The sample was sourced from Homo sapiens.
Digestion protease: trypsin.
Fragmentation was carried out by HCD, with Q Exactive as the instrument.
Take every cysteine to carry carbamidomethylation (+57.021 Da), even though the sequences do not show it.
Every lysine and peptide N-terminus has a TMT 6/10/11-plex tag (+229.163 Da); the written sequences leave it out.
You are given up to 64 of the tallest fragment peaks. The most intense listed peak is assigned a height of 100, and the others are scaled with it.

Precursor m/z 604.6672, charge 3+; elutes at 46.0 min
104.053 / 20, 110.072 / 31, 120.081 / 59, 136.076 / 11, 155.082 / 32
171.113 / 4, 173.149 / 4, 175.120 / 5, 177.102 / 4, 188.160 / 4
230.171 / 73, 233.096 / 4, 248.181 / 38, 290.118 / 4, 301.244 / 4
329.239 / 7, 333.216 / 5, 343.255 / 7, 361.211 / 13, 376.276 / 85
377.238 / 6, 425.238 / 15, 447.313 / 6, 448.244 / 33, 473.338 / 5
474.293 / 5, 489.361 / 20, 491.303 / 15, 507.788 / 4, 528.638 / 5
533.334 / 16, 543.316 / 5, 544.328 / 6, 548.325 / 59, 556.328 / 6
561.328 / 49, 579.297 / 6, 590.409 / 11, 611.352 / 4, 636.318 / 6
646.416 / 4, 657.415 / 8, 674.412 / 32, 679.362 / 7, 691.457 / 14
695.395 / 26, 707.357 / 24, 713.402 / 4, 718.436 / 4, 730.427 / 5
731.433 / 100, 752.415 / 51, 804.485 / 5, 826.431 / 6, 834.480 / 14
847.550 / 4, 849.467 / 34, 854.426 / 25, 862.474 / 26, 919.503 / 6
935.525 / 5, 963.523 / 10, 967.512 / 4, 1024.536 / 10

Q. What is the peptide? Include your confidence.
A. MSILGMTPGFGDK 99%

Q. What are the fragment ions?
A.
- imm(M), 104.053
- imm(F), 120.081
- int. PG, 155.082
- int. LG, 171.113
- cleaved tag, 230.171
- int. MT, 233.096
- int. GMT, 290.118
- a1+, 333.216
- b1+, 361.211
- y1+, 376.276
- y6++, 425.238
- b2+, 448.244
- y2+, 491.303
- a3+, 533.334
- b3-H2O+, 543.316
- y3+, 548.325
- b3+, 561.328
- a4+, 646.416
- b4+, 674.412
- y4+, 695.395
- b5+, 731.433
- y5+, 752.415
- a6+, 834.480
- y6+, 849.467
- b6+, 862.474
- a7+, 935.525
- b7+, 963.523

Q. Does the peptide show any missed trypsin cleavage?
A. The peptide contains none.